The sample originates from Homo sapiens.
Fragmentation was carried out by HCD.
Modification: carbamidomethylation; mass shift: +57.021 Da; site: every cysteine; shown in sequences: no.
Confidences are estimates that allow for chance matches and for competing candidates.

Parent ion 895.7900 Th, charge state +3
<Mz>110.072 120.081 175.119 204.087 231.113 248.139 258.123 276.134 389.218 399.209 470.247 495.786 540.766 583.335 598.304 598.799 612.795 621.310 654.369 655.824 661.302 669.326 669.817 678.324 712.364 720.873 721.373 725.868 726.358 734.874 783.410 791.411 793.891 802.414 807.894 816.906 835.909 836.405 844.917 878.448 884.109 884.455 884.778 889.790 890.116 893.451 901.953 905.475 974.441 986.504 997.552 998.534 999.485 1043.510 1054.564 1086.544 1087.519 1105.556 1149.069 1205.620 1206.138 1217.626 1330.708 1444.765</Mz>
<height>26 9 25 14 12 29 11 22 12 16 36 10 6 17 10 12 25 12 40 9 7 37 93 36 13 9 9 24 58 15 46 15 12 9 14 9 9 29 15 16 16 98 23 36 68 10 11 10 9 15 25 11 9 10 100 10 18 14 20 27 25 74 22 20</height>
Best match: QFLSTHYNLHNLYGLTEAIASHR (confidence 99%)
Modified residues: none | Formula: C121H181N35O35 | Theoretical neutral mass: 2684.3459 Da | Precursor error: +0.8 ppm | Matched intensity: 82% | Backbone bonds with an ion: 17 of 22 | Source protein: Lysosomal alpha-glucosidase (GAA, P10253) | Organism: Homo sapiens | Order taken from the database: Q1-F2, T5-H6, Y7-L9, S21-H22
Interpreted peaks: y10 1054.564; y8 884.455; b11-NH3²⁺ 669.817; y11 1217.626; prec-NH3³⁺ 890.116; b12-NH3²⁺ 726.358; y7 783.410; y6 654.369; b11-H2O²⁺ 669.326; b11²⁺ 678.324; prec-H2O³⁺ 889.790; y4 470.247; a2 248.139; b14-NH3²⁺ 836.405; y21²⁺ 1205.620; immonium H 110.072; y1 175.119; b10-NH3²⁺ 612.795; y9 997.552; b12-H2O²⁺ 725.868; b2 276.134; y12 1330.708; y20²⁺ 1149.069; y13 1444.765; b9-NH3 1087.519; y5 583.335; y3 399.209; b14²⁺ 844.917; y17²⁺ 986.504; y14²⁺ 791.411; b12²⁺ 734.874; y19²⁺ 1105.556; b13-NH3²⁺ 807.894; b10²⁺ 621.310; b3 389.218; b2-H2O 258.123; b18-NH3²⁺ 1043.510; b9-H2O 1086.544; b14-H2O²⁺ 835.909; immonium F 120.081; b8-NH3 974.441